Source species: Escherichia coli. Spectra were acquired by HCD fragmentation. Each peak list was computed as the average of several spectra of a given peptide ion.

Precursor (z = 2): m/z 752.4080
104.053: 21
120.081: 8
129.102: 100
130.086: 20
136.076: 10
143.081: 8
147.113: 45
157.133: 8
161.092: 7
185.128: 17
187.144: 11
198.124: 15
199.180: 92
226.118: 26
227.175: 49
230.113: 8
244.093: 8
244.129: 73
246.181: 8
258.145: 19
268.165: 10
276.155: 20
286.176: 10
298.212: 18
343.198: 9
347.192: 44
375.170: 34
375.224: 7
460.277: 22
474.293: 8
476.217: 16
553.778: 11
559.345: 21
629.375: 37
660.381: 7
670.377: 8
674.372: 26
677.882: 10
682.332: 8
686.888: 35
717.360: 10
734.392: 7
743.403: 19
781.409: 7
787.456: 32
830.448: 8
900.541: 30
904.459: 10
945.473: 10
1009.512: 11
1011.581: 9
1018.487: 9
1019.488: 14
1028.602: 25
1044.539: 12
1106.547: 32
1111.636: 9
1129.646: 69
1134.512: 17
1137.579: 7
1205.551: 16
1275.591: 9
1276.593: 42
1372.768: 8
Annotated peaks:
mz,ion
129.10,y_1-H2O
199.18,LI-CO internal
244.13,N[Deamidated]K internal
1129.65,y_10
227.18,LI internal
147.11,y_1
347.19,y_3
629.38,y_11++
686.89,y_12++
375.17,b_3
787.46,y_7
900.54,y_8
674.37,y_6
1028.60,y_9
460.28,y_4
104.05,imm. M
559.35,y_5
276.16,y_2
130.09,y_1-NH3
743.40,precursor-H2O++
258.15,y_2-H2O
185.13,IA internal
476.22,b_4
1044.54,b_9
717.36,b_6
945.47,b_8
677.88,y_12-H2O++
1011.58,y_9-NH3
1111.64,y_10-H2O
343.20,TQL internal
230.11,TQ internal
830.45,b_7
1372.77,y_12
157.13,IA-CO internal
Candidate sequences:
#1 MN[Deamidated]KTQLIDVIAEK (prob. 0.99)
Mods: deamidation on N2; Calculated mass: 1502.8014 Da; Explained intensity: 72%